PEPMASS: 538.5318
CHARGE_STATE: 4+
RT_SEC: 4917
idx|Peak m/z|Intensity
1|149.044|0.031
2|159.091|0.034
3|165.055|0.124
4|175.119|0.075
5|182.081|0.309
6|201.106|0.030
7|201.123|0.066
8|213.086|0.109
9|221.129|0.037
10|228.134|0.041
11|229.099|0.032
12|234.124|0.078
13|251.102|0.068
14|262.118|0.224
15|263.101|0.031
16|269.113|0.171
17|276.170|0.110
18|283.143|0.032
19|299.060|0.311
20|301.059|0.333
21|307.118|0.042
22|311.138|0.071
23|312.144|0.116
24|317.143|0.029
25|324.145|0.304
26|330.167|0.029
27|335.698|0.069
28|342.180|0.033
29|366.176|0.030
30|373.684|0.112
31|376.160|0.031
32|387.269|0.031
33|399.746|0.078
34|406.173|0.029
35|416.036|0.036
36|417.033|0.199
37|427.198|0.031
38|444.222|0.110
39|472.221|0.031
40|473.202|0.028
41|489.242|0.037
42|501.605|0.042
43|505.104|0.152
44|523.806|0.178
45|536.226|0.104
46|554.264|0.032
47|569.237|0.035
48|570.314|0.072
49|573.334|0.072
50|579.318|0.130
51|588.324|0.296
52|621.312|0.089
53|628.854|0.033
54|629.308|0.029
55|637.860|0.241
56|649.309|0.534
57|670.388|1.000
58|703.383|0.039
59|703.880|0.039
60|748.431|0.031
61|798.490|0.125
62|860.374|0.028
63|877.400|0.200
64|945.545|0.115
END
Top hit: WHPDIPMVETFKPGEVLR - almost certain, 99%
Calculated mass: 2150.0983 Da | Backbone bonds with an ion: 13 of 17 | Protein match: Formamidase (Pden_3569, A1B7Z3) | Order not shown by the fragments: W1-H2, P3-D4, G14-E15, V16-L17
Explained peaks:
imm W	159.091
y1	175.119
PM-CO internal	201.106
PD internal	213.086
PM internal	229.099
FK internal	276.170
b2	324.145
VET internal	330.167
y6 2+	335.698
b6 2+	373.684
y3	387.269
y7 2+	399.746
y13 3+	501.605
y9 2+	523.806
b4	536.226
PDIPM internal	554.264
y5	573.334
y10-H2O 2+	579.318
y10 2+	588.324
a5	621.312
y11-H2O 2+	628.854
y11 2+	637.860
b5	649.309
y6	670.388
y12 2+	703.383
y12 2+ isotope	703.880
y7	798.490
b7	877.400
y8	945.545

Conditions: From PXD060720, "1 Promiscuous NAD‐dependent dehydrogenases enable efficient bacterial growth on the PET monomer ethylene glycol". The sample analysed here came from Paracoccus denitrificans SD1. Experimental condition: material: cells. Protein cleavage by trypsin. Setup: Orbitrap Exploris 480, HCD.